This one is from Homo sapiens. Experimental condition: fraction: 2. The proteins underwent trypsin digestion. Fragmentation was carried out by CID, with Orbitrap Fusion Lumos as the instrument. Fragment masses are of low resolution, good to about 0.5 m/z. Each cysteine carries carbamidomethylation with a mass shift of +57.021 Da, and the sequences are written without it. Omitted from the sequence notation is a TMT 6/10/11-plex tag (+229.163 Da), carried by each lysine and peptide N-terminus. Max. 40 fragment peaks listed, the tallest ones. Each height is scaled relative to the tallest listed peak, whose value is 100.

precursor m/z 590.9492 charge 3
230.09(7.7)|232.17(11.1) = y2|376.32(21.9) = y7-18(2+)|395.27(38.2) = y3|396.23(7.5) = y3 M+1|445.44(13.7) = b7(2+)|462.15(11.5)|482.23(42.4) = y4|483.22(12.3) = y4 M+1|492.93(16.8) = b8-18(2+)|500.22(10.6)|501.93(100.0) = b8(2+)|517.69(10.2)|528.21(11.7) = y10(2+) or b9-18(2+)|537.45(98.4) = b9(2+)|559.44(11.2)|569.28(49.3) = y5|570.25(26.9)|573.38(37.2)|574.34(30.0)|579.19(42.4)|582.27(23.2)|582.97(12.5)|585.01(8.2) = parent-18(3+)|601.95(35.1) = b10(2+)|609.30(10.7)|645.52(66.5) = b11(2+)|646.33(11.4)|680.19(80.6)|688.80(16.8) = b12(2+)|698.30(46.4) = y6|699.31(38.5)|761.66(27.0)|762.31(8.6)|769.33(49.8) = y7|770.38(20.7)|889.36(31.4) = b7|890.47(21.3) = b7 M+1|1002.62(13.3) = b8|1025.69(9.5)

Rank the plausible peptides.
ESAEADGLAESSYGR
Chance of being right: 99%
Close rivals: none close

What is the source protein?
Microtubule cross-linking factor 2 (MTCL2, O94964), residues 1289 to 1303.

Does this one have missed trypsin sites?
No.